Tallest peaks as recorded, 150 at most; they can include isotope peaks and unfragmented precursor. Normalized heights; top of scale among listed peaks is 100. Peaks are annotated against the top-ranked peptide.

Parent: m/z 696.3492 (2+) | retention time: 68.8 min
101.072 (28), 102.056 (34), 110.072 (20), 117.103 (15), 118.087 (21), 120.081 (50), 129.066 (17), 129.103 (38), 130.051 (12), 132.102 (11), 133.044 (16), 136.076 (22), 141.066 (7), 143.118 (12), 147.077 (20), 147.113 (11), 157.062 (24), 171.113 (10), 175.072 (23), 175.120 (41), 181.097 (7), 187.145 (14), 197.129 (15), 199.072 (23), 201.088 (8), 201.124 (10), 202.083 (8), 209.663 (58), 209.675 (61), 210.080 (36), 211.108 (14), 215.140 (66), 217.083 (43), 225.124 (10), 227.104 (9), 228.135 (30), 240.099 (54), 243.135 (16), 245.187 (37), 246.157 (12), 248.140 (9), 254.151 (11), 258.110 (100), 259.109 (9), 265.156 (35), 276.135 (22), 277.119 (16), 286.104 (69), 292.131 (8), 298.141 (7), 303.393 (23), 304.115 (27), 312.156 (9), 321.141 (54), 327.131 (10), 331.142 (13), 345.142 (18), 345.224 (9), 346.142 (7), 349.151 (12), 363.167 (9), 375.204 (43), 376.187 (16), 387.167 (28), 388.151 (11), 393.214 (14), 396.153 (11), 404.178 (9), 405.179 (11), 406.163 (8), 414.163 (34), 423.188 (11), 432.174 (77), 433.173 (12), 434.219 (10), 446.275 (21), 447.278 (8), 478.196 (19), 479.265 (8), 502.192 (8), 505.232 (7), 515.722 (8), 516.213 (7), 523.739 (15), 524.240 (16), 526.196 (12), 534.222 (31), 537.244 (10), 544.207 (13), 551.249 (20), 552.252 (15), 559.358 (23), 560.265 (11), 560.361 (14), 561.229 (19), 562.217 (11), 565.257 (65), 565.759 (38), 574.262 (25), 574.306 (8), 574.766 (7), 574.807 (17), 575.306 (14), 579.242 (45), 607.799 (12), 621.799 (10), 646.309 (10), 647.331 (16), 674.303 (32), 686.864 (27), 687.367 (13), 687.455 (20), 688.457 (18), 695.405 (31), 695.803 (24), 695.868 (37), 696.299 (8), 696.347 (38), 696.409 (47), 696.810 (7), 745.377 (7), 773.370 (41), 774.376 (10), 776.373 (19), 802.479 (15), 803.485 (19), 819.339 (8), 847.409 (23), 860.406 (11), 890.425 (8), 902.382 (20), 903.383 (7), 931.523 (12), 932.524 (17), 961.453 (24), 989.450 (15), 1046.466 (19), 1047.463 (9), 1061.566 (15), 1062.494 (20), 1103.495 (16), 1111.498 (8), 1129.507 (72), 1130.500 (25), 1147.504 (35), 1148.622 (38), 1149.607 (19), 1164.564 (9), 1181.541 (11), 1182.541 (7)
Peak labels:
- 132.102: y1
- 245.187: y2
- 1164.564: y11
- 228.135: b2
- 537.244: b5
- 674.303: b6
- 773.370: b7
- 860.406: b8
- 989.450: b9
- 1046.466: b10
- 523.739: b10²⁺
- 574.262: b11²⁺
- 211.108: b2-NH3
- 1129.507: b11-H2O
- 565.257: b11-H2O²⁺
- 621.799: b12-H2O²⁺
- 646.309: a6
- 745.377: a7
- 961.453: a9
- 696.347: parent²⁺
- 101.072: immonium Q
- 102.056: immonium E
- 110.072: immonium H
- 524.240: b10²⁺ iso1
- 565.759: b11-H2O²⁺ iso1
- 574.766: b11²⁺ iso1
- 774.376: b7 iso1
- 1047.463: b10 iso1
- 1130.500: b11-H2O iso1
Sequence: VQDGHHVSEGTIL [99%]
Error: -0.2 ppm; Explained intensity: 22%; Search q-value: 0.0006; Precursor neutral mass: 1390.684 Da

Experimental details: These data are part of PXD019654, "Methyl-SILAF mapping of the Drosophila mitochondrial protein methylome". The material is from Drosophila melanogaster. Proteins were proteolysed with trypsin. Fragmentation was carried out by HCD.